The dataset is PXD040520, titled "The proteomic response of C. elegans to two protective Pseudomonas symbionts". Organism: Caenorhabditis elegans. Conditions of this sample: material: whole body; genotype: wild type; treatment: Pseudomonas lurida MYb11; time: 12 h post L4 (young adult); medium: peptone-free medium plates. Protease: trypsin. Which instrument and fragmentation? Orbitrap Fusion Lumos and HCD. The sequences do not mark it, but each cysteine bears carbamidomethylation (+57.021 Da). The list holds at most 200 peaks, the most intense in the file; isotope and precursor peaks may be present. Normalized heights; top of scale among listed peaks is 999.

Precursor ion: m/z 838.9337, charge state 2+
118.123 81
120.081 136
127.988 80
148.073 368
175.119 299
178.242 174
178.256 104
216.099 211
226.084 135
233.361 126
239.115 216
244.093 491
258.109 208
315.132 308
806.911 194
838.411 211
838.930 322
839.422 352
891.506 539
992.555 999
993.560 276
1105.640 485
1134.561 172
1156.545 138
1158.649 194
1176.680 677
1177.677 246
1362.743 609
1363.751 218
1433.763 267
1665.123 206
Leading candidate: NEAGEALTTANFGIIR (fairly high)
PTMs: none
Elemental formula: C72H117N21O25
Error: -0.1 ppm
Intensity explained: 65%
Bond coverage: 7 of 15
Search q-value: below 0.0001
Source protein: Muscle M-line assembly protein unc-89 (unc-89, O01761)
Location: 3462-3477
Species: Caenorhabditis elegans
Precursor neutral mass: 1675.853 Da
Order not shown by the fragments: N1-E2, G4-E5, T9-I15
Peak assignments:
immonium F	120.08
y1	175.12
a2	216.10
b2-18	226.08
b2	244.09
internal EAG	258.11
b3	315.13
y8	891.51
y9	992.56
y9 isotope	993.56
y10	1105.64
y11	1176.68
y11 isotope	1177.68
y13	1362.74
y13 isotope	1363.75